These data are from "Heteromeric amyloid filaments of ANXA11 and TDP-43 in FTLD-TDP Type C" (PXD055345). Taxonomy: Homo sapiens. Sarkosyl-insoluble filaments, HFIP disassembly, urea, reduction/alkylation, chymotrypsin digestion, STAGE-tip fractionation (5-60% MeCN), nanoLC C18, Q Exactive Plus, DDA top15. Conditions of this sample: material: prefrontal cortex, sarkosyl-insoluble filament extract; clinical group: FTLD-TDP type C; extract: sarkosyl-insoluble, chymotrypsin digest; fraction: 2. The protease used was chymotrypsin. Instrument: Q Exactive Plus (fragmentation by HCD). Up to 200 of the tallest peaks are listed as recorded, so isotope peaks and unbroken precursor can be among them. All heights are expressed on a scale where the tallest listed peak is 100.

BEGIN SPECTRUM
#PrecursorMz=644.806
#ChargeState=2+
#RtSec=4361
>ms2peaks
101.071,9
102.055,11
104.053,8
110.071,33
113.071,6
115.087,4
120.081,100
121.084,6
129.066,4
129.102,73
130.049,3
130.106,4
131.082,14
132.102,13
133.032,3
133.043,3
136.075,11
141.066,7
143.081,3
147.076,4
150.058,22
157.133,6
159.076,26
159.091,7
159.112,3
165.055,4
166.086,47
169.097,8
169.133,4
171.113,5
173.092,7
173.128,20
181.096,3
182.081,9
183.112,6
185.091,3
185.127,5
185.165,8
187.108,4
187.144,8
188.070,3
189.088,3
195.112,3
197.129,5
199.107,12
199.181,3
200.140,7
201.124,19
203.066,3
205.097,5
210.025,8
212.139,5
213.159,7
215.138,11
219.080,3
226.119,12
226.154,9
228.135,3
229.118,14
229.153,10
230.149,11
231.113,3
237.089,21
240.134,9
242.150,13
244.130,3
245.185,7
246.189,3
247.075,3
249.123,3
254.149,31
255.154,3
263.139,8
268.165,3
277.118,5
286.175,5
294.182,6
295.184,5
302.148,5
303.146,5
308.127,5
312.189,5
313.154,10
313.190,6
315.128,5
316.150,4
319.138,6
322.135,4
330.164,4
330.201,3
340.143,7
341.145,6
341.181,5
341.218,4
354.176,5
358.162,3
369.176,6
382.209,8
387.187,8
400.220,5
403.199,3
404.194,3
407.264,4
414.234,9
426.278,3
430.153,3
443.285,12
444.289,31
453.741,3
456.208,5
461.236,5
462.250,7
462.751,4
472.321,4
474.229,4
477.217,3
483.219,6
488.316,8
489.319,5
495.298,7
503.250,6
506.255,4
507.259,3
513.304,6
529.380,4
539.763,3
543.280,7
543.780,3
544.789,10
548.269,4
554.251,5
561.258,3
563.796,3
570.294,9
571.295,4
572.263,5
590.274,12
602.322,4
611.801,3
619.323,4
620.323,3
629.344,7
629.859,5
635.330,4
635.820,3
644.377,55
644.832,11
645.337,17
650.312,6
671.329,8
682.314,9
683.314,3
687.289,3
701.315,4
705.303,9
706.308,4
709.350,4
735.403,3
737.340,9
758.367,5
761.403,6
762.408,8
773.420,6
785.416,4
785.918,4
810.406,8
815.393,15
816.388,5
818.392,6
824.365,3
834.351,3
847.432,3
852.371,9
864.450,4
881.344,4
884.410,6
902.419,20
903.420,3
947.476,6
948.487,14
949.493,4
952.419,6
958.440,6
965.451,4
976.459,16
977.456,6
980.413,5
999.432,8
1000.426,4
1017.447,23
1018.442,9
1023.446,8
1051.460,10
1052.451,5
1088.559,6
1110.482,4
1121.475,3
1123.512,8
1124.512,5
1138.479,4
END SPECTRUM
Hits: {"GTLDSGSTKEFF": "confident, 99%"}
Modified residues: none
Theoretical neutral mass: 1287.5983 Da
Cleavages seen: 8 of 11
Measured neutral mass: 1287.597 Da
Fragment annotation: y1 166.09, y2 313.15, y4 570.29, y6 758.37, y7 815.39, y8 902.42, y9 1017.45, b2 159.08, b4 387.19, b10 976.46, b11 1123.51, y8-H2O 884.41, y9-H2O 999.43, b2-H2O 141.07, b3-H2O 254.15, b4-H2O 369.18, b5-H2O 456.21, b8-H2O 701.32, b10-H2O 958.44, a2 131.08, int. LDS 316.15, int. TLD 330.16, imm E 102.06, imm F 120.08, imm F 13C 121.08, b3-H2O 13C 255.15, y4 13C 571.30, y8 13C 903.42, b10 13C 977.46, y9 13C 1018.44, b11 13C 1124.51